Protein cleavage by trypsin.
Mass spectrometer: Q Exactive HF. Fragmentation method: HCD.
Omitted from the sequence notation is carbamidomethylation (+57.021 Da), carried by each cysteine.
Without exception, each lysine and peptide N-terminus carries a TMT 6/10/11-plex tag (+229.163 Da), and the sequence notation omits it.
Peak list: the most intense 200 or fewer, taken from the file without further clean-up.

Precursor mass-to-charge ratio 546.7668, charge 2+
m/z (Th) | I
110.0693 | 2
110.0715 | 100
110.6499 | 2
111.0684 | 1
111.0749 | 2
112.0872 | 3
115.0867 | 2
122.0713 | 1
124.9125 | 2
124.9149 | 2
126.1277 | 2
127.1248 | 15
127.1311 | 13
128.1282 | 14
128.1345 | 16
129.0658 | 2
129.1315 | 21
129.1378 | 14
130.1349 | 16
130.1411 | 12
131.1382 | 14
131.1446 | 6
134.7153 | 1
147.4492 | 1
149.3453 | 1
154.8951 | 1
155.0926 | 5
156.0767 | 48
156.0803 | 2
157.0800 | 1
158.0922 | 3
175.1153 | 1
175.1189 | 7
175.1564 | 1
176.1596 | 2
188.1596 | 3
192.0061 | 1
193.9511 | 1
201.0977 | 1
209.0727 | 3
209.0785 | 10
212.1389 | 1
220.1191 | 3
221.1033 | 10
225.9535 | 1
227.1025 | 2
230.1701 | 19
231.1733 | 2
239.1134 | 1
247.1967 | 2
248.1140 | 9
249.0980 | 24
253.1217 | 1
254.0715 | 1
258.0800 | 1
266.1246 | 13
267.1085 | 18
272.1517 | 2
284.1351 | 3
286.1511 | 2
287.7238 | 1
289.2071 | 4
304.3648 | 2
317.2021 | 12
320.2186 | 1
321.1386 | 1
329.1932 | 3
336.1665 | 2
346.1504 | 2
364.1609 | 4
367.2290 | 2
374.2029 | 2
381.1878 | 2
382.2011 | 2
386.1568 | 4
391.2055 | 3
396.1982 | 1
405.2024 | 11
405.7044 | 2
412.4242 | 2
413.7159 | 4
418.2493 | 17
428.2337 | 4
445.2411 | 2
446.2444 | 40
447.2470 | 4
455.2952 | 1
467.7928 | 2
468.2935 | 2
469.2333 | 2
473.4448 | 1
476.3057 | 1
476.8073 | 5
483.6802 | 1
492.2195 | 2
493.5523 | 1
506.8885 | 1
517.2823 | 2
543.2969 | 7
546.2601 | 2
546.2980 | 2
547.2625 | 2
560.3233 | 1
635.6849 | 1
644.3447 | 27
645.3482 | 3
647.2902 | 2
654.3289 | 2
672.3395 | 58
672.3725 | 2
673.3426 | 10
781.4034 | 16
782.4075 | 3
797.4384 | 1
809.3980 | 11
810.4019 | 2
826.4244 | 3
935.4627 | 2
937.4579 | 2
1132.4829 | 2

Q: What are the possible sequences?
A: SEPEHQH
Assignment confidence: 99%

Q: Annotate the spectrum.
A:
ion	m/z
y1 +H	156.0767
y2 +Q	284.1351
y5 +PEH	647.2902
b1 +S	317.2021
b2 +E	446.2444
b3 +P	543.2969
b4 +E	672.3395
b5 +H	809.3980
b5^2	405.2024
b6 +Q	937.4579
b6^2	469.2333
y2-H2O	266.1246
y2-NH3	267.1085
b2-H2O	428.2337
b4-H2O	654.3289
b5-H2O^2	396.1982
a1	289.2071
a2	418.2493
a4	644.3447
a5	781.4034
int. EP	227.1025
int. PEH-H2O	346.1504
int. PEH	364.1609
int. PEHQ	492.2195
imm. H	110.0715
intact tag	230.1701
reporter	126.1277
reporter	127.1248
reporter	127.1311
reporter	128.1282
reporter	128.1345
reporter	129.1315
reporter	129.1378
reporter	130.1349
reporter	130.1411
reporter	131.1382
reporter	131.1446
imm. H isotope	111.0749
y1 isotope	157.0800
intact tag isotope	231.1733
b5^2 isotope	405.7044
b2 isotope	447.2470
a4 isotope	645.3482
b4 isotope	673.3426
a5 isotope	782.4075
b5 isotope	810.4019

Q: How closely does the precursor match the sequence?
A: The computed m/z is 546.7672; the error is therefore -0.8 ppm.

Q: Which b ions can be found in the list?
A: b1, b2, b3, b4, b5 and b6.

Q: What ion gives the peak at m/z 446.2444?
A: That peak, m/z 446.2444, is b2: the first 2 residues (SE), charge 1+.